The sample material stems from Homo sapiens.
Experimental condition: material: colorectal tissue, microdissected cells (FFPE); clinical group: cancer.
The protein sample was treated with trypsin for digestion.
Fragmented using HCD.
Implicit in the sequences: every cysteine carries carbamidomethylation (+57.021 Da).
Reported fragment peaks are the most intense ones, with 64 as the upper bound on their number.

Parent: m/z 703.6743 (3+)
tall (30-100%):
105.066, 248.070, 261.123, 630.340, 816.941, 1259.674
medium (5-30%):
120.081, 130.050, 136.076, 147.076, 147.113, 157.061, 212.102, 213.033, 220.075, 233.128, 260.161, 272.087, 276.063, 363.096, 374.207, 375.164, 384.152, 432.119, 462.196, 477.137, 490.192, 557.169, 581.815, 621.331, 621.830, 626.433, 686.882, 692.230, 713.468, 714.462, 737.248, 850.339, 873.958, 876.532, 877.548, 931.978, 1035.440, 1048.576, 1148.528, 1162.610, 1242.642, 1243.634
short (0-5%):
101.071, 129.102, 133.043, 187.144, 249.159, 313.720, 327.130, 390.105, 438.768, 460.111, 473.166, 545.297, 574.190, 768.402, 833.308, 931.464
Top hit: SCDNPYIPNGDYSPLRIK
Confidence: almost certain
Runners-up: -
Monoisotopic mass: 2107.9997 Da
Share of listed intensity explained: 76%
Cleavages seen: 12 of 17
Organism: Homo sapiens
Measured neutral mass: 2108.001 Da
Residues the ladder does not order: S1-C2, G10-D11, P14-I17
Labelled peaks:
y(1)-H2O	129.102
imm(C(cam))	133.043
imm(Y)	136.076
y(1)	147.113
NP internal	212.102
a(2)	220.075
PY-CO internal	233.128
b(2)	248.070
PY internal	261.123
CD internal	276.063
y(5)++	313.720
DNP internal	327.130
b(3)	363.096
PYI internal	374.207
NPY internal	375.164
PNGD internal	384.152
CDN internal	390.105
y(7)++	438.768
b(4)-NH3	460.111
b(4)	477.137
DNPY internal	490.192
b(5)-NH3	557.169
b(5)	574.190
y(10)++	581.815
y(11)-H2O++	621.331
y(11)-NH3++	621.830
y(5)	626.433
y(11)++	630.340
y(12)++	686.882
y(6)	713.468
b(6)	737.248
y(13)++	768.402
y(14)++	816.941
b(7)-NH3	833.308
b(7)	850.339
y(15)++	873.958
y(7)	876.532
y(16)++	931.464
y(9)	1048.576
y(10)	1162.610
y(11)-NH3	1242.642
y(11)	1259.674